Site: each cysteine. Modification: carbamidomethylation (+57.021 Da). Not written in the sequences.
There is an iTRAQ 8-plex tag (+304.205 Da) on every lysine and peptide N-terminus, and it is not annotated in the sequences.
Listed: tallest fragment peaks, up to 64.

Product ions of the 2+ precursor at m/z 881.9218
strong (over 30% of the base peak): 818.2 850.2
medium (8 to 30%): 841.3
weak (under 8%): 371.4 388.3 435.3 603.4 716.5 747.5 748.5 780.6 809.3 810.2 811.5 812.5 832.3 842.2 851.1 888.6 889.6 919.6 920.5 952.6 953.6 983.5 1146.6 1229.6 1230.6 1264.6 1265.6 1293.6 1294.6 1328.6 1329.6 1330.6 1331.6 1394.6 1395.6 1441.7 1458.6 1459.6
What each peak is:
435.3,y3 +IM[Oxidation]R
811.5,y6 +FND
983.5,y8 +GD
952.6,b6
1328.6,b9 +FND
812.5,y6+i
953.6,b6+i
1329.6,b9+i
Best match: TM[Oxidation]NLGDFNDIM[Oxidation]R (prob. 90%)
Modifications: oxidation on M2 and oxidation on M11
Elemental formula: C66[13C]7H119N20[15N]O25S2
Theoretical neutral mass: 1761.8333 Da
Share of listed intensity explained: 11%
Backbone bonds with an ion: 3 of 11
Measured neutral mass: 1761.829 Da

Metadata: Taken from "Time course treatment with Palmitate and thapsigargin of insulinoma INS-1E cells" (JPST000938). Organism(s): Rattus rattus. The sample: material: INS-1E insulinoma cells; strain: INS-1E. Peptides were produced with trypsin as the protease. The instrument in this experiment was LTQ Orbitrap Velos; ions were fragmented by CID. Fragment masses are of low resolution, good to about 0.5 m/z.